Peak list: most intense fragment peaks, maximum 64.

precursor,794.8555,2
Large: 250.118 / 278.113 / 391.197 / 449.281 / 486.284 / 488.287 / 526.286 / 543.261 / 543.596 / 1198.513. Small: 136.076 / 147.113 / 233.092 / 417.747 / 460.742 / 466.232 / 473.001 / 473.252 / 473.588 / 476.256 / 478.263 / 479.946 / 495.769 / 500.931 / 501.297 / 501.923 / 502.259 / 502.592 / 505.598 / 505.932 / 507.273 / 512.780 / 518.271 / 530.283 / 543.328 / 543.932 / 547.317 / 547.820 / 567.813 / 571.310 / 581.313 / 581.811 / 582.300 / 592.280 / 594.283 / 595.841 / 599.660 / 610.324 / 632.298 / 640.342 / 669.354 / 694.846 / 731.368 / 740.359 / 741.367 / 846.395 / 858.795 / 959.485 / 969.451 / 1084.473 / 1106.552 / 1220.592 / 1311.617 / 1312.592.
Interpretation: NYINDGGNFGAGFDK (high)
Mods: none
Molecular formula: C70H97N19O24
Annotation: [(136.076, "immonium Y"), (147.113, "y1"), (250.118, "a2"), (278.113, "b2"), (391.197, "b3"), (466.232, "y4"), (594.283, "y6"), (741.367, "y7"), (969.451, "y10"), (1084.473, "y11"), (1198.513, "y12"), (1311.617, "y13")]

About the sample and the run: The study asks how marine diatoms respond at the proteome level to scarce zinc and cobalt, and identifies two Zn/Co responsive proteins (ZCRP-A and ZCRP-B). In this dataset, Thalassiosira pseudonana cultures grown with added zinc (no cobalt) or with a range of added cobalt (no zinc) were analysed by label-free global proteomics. Conditions of this sample: organism: Thalassiosira pseudonana; strain: CCMP1335; material: whole cells; treatment: zinc added (no cobalt); time: log phase; medium: EDTA-buffered trace metal seawater medium. enzyme=trypsin. The spectra were recorded on Q Exactive.